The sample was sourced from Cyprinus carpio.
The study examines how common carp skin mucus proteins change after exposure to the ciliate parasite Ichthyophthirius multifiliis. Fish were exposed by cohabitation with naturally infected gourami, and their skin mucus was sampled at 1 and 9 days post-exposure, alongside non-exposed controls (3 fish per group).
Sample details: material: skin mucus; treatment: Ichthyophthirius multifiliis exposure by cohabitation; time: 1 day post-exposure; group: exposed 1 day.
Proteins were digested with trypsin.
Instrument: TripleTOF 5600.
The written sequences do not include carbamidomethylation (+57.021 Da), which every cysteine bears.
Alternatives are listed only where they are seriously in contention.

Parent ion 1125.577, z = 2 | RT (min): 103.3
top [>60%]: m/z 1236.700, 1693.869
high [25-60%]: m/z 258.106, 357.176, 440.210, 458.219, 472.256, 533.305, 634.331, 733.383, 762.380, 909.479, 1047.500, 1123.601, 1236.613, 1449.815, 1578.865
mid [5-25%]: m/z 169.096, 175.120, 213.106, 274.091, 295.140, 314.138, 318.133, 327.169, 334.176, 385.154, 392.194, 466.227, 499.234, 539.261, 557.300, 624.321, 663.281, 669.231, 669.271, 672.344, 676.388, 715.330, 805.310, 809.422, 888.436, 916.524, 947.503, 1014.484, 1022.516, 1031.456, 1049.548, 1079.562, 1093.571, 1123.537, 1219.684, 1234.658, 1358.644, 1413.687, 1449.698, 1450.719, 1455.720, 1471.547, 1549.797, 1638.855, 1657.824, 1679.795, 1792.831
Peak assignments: y1+ +R 175.120, y6+ 762.380, y7+ +F 909.479, y9+ +TI 1123.601, y10+ +L 1236.700, y12+ +NV 1449.815, y13+ +E 1578.865, y14+ +D 1693.869, y16++ +TV 947.503, b3+ +[+42.0106]-ASG 258.106, b4+ +V 357.176, b5+ +T 458.219, b6+ +V 557.300, b10+ 1014.484, y15-NH3++ 888.436, b5-H2O+ 440.210
Best hit: [+42.0106]-ASGVTVDENVLTIFNDMKVR [near certain, 99%]
Elemental formula: C97H160N26O33S; Calculated mass: 2249.1362 Da; Intensity explained: 40%; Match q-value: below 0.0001; Observed mass: 2249.139 Da; Residues the ladder does not order: A1-G3, N9-V10, T12-I13, N15-V19